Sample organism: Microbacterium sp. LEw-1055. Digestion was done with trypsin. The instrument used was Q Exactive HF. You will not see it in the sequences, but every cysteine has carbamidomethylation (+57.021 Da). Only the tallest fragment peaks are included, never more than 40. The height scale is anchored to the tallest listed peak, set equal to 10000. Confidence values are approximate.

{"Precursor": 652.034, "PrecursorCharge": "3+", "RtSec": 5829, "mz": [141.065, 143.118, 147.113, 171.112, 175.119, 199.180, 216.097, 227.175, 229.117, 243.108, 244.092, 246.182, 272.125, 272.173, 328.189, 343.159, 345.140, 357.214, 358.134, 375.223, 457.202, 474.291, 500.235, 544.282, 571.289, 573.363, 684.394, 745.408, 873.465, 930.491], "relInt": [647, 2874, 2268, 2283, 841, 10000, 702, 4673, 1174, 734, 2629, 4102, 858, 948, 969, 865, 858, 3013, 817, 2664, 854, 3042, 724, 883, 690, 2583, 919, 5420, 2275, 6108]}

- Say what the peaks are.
  143.118 = int(VA-CO); 147.113 = y1; 171.112 = int(VA); 199.180 = a2; 216.097 = int(TN); 227.175 = b2; 229.117 = int(EV); 243.108 = int(GGAG); 244.092 = int(NE); 246.182 = y2; 272.125 = int(GDV); 328.189 = int(VVE); 343.159 = int(NEV); 345.140 = int(TNE); 357.214 = y3-H2O; 375.223 = y3; 474.291 = y4; 573.363 = y5; 684.394 = b6; 745.408 = y7; 873.465 = y9; 930.491 = y10

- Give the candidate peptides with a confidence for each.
  - LILTNEVAGLGGAGDVVEVK (firm, 99%)

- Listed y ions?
  y1, y2, y3, y4, y5, y7, y9 and y10.

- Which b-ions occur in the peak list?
  b2 and b6.

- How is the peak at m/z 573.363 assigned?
  The peak at m/z 573.363 is assigned to y5, which represents the last 5 residues (VVEVK), charge 1+.